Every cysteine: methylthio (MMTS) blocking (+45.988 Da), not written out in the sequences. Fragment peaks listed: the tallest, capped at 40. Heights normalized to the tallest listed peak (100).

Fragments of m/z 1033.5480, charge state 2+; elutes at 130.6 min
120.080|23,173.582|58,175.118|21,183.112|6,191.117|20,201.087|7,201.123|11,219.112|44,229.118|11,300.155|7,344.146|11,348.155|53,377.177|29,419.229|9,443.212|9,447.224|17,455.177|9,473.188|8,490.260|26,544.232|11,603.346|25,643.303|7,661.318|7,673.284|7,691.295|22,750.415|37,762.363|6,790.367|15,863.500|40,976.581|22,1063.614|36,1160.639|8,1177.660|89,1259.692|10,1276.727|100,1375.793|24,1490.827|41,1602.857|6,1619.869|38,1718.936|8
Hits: {"FAEVEDVVNSILFLLSDR": "99%"}
Modifications: none; Error: +4.0 ppm; Explained intensity: 90%; Organism: Mus musculus; Precursor neutral mass: 2065.081 Da; Residues the ladder does not order: F1-A2, S16-D17
Peaks accounted for:
- y11, 1276.727
- y10, 1177.660
- b3, 348.155
- b2, 219.112
- y13, 1490.827
- y7, 863.500
- y14, 1619.869
- y6, 750.415
- y9, 1063.614
- y3, 377.177
- y4, 490.260
- y5, 603.346
- y12, 1375.793
- Imm-F, 120.080
- b6, 691.295
- y8, 976.581
- y1, 175.118
- a2, 191.117
- b4, 447.224
- b7, 790.367
- internal VED, 344.146
- internal EV, 229.118
- internal SI, 201.123
- y11-NH3, 1259.692
- a4, 419.229
- internal VEDV, 443.212
- y10-NH3, 1160.639
- internal EVED, 473.188
- y15, 1718.936
- internal AEV, 300.155
- b6-H2O, 673.284
- internal AE, 201.087
- internal SI-H2O, 183.112
- a7, 762.363

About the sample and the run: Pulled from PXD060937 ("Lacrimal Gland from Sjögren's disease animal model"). Species: Mus musculus. Sample conditions: material: lacrimal gland; strain: NOR/LtJ (NOD-derived); health: Sjögren's disease model (dry eye); time: 38 weeks of age; extract: urea lysate, S-Trap tryptic digest. Digested with trypsin. Spectra were acquired by HCD fragmentation; the instrument was Orbitrap Fusion ETD.